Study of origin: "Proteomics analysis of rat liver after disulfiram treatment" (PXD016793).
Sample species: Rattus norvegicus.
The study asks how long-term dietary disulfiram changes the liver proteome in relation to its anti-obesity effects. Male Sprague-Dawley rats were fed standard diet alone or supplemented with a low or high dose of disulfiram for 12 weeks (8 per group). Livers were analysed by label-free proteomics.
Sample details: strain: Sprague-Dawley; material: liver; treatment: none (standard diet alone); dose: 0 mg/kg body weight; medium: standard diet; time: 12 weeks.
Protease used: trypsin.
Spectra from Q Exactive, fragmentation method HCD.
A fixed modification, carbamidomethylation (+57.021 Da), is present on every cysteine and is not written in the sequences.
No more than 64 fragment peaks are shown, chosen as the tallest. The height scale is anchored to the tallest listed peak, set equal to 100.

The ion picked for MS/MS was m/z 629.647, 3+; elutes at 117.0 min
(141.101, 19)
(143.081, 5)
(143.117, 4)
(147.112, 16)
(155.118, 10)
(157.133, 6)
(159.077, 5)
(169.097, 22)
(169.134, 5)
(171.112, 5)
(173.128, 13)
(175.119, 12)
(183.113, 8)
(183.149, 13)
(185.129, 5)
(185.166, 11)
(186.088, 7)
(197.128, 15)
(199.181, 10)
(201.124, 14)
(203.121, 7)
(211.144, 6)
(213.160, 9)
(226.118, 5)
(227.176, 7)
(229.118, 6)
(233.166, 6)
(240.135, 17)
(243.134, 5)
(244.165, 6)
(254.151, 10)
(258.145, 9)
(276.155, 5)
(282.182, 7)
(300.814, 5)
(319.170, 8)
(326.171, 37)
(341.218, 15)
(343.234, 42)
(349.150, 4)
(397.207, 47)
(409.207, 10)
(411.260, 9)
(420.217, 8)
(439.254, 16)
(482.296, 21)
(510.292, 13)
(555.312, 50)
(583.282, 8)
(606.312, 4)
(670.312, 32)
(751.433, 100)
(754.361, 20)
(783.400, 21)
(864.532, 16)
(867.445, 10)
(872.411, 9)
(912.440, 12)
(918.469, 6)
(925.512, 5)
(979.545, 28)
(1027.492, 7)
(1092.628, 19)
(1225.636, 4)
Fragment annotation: y1 = 175.119 | b2 = 186.088 | y3 = 319.170 | y4 = 420.217 | y5 = 583.282 | y6 = 670.312 | y7 = 783.400 | y8 = 912.440 | y11 = 1225.636
Candidate: GQNSFQISLEISYTGSR
Assignment confidence: 90%
Calculated monoisotopic mass: 1885.9170 Da
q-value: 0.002
Precursor neutral mass: 1885.919 Da
Order not shown by the fragments: G1-Q2, N3-Q6, I7-L9, G15-S16